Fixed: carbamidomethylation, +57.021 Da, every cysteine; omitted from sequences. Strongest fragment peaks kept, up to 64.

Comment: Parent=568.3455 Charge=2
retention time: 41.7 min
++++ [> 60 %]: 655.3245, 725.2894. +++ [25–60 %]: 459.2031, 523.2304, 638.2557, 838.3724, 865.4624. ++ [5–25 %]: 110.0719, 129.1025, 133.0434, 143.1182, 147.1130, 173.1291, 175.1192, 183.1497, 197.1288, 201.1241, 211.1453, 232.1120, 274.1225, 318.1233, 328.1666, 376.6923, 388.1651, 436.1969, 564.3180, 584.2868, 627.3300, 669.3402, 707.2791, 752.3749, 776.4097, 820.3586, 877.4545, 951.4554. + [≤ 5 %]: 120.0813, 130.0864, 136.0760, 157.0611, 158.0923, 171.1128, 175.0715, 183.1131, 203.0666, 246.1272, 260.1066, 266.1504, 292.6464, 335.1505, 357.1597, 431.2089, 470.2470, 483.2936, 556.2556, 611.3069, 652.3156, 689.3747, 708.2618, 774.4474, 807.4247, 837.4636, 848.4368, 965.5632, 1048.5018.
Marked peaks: {"110.0719": "imm. H", "129.1025": "y1-H2O", "130.0864": "y1-NH3", "143.1182": "a2", "147.1130": "y1", "171.1128": "b2", "483.2936": "y9++", "965.5632": "y9"}
Ranked matches:
#1 AVAAHLLEAIK - 60%
#2 another sequence or form - 40%

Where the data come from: organism=Danio rerio. Recorded for this sample: material: gastrointestinal tract. Proteolysis: trypsin. MS/MS on Q Exactive HF, fragmentation by HCD.